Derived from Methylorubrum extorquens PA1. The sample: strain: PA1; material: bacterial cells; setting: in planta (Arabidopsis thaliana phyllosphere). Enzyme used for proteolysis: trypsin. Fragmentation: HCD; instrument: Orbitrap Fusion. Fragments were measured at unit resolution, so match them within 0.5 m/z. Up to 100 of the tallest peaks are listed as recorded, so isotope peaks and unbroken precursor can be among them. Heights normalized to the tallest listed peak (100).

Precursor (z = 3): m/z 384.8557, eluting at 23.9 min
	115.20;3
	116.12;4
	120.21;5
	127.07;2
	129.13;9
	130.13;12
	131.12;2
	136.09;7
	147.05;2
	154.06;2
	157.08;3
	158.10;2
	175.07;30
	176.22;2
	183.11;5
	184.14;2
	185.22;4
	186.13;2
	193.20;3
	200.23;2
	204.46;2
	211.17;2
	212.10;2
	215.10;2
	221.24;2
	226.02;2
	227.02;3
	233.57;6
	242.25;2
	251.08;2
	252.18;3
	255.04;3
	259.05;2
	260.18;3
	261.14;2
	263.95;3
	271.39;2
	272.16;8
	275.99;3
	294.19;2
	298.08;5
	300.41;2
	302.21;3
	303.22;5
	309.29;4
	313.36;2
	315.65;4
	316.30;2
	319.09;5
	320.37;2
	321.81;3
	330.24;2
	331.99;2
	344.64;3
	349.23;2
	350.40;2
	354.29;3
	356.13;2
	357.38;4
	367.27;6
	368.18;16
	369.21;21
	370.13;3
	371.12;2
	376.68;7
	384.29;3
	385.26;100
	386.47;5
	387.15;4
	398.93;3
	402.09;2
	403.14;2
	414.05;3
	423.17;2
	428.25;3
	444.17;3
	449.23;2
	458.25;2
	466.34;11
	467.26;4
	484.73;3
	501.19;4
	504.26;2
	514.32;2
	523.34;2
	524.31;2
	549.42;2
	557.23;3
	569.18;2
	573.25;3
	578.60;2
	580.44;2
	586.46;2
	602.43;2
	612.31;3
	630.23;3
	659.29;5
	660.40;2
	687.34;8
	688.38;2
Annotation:
ion	m/z
y1-H2O	157.08
y1	175.07
b5++	315.65
y3	369.21
b3	387.15
y4-NH3	449.23
y4	466.34
y4 13C	467.26
y5	523.34
b4	573.25
b5-H2O	612.31
b5	630.23
b6	687.34
b6 13C	688.38
Call: DRDWGGPPPR, 99%
Modified residues: none; Formula: C50H73N17O15; Calculated monoisotopic mass: 1151.5472 Da; Explained intensity: 21%; Order taken from the database: D1-D3